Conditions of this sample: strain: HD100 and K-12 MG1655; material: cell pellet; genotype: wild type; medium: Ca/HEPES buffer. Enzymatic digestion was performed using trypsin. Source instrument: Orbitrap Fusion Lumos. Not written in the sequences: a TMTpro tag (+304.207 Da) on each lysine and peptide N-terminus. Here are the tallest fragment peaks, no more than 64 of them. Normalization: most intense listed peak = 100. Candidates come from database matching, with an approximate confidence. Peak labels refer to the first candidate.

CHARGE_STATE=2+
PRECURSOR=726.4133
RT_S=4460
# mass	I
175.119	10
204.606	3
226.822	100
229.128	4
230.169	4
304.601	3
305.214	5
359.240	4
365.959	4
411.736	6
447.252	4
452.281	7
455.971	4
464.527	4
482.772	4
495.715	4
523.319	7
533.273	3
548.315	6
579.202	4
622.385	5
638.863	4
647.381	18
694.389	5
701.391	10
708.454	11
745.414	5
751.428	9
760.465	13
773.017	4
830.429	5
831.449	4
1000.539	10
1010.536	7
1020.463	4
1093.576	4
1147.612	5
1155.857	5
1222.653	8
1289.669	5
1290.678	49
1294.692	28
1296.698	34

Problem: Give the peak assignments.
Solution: y1 (175.119), y2-NH3 (229.128), tag ion (305.214), y3 (359.240), b1 (452.281), b2 (523.319), b3 (622.385), y7 (701.391), b4 (751.428), y8 (830.429), y10 (1000.539), b8 (1093.576)

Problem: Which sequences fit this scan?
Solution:
1) FAVEAAAEIAR [99%]